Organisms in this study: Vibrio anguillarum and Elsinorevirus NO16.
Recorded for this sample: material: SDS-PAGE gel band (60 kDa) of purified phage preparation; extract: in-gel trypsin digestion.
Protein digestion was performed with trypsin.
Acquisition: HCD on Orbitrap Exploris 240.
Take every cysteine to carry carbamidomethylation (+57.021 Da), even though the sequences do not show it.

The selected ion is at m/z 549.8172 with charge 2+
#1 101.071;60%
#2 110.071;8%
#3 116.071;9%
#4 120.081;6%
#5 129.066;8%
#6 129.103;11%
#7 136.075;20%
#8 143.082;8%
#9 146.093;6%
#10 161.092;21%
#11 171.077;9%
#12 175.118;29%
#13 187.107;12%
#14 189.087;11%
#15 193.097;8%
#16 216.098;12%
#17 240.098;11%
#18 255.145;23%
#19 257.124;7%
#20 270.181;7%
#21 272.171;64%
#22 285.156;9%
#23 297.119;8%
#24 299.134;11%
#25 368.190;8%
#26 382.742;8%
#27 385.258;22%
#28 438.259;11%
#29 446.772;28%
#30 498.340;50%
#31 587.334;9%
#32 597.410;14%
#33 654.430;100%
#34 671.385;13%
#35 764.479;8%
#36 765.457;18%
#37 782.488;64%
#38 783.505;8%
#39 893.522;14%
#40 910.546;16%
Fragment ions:
101.071 → imm Q
161.092 → a2+
171.077 → b2-H2O+
175.118 → y1+
189.087 → b2+
216.098 → int(SQ)
255.145 → y2-NH3+
257.124 → int(QQ)
270.181 → int(GVI)
272.171 → y2+
285.156 → int(QGV)
299.134 → b3-H2O+
385.258 → y3+
498.340 → y4+
597.410 → y5+
654.430 → y6+
765.457 → y7-NH3+
782.488 → y7+
893.522 → y8-NH3+
910.546 → y8+
Proposed peptides:
1) TSQQGVIIPR 0.99
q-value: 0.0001
Observed mass: 1097.620 Da
Order not shown by the fragments: T1-S2